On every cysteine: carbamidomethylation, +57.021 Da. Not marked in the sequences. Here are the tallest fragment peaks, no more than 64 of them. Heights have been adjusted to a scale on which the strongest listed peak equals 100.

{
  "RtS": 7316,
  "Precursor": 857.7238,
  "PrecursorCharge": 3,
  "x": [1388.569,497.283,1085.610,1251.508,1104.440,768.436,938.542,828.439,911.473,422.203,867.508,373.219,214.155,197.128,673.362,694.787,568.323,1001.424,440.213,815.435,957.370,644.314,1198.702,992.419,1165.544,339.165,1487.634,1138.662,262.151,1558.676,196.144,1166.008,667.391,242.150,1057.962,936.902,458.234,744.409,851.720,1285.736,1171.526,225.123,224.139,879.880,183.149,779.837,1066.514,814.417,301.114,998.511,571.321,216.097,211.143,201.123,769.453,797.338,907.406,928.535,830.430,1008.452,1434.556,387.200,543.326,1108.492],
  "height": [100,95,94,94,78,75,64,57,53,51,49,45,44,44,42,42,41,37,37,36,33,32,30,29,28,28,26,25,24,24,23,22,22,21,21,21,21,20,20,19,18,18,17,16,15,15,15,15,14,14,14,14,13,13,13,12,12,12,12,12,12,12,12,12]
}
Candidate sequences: {"QLNTIQ(deam)NAEAVHFFCNYEESR": "90%", "QLNTIQN(deam)AEAVHFFCNYEESR": "5%"}
Positional isomers that this scan does not fully resolve.
PTMs: deamidation on Q6 | Formula: C111H163N31O38S | Monoisotopic mass: 2570.1496 Da | Precursor error: -0.0 ppm | Share of listed intensity explained: 39% | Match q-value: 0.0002 | Order not fixed by the main ion series: Q1-L2, A8-E9, N16-E19, S20-R21
Annotation for the first candidate: 1388.569 = y10, 1251.508 = y9, 1104.440 = y8, 214.155 = a2, 694.787 = y10 2+, 1001.424 = y16 2+, 440.213 = b4-NH3, 957.370 = y7, 992.419 = y16-H2O 2+, 339.165 = b3-NH3, 1487.634 = y11, 262.151 = y2, 1558.676 = y12, 242.150 = b2, 1057.962 = y17 2+, 936.902 = y15 2+, 851.720 = parent-H2O 3+, 225.123 = b2-NH3, 224.139 = b2-H2O, 879.880 = y14 2+, 779.837 = y12 2+, 1066.514 = b10-H2O, 797.338 = y6, 1108.492 = y18 2+

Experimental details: This sample is of Mus musculus origin. Sample details: genotype: wild type. For digestion, trypsin was used. Note that the data were acquired on Q Exactive Plus with HCD fragmentation.